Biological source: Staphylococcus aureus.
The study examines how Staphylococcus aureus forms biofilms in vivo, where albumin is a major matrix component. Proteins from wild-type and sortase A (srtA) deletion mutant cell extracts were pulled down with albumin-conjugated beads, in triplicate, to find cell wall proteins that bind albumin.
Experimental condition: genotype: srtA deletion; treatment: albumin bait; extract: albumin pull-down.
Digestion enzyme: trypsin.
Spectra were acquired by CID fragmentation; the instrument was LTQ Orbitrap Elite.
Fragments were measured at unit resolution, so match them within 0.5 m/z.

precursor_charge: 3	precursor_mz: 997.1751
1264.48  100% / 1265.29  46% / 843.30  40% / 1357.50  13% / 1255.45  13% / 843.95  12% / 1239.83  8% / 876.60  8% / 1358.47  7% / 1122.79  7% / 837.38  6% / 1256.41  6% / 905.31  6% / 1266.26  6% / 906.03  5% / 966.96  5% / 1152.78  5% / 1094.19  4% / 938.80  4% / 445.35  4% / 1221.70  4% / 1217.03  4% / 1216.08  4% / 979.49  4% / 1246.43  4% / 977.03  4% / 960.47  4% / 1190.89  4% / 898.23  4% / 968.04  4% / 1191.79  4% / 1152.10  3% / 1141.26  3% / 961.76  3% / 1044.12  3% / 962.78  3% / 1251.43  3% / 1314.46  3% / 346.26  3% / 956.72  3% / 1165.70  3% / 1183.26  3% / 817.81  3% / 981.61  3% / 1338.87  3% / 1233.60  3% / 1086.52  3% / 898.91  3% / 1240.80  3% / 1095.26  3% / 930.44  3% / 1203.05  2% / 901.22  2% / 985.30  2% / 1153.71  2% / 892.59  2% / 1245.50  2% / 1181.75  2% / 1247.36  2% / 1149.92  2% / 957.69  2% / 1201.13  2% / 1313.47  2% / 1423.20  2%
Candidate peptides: {"LYSVPWGTYKQEAGAVSGTGNQTFKATK": 0.90}
Chemical formula: C135H205N35O42 | Monoisotopic mass: 2988.4981 Da | Mass error: +1.8 ppm | Share of listed intensity explained: 45% | Bond coverage: 5 of 27 | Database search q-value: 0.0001 | Observed mass: 2988.503 Da
Peak labels: 346.26 = b3-H2O | 843.30 = y24+++ | 1094.19 = y21++ | 1122.79 = y22++ | 1221.70 = y12-H2O | 1239.83 = y12 | 1240.80 = y12 iso1 | 1255.45 = y24-H2O++ | 1264.48 = y24++ | 1357.50 = y26++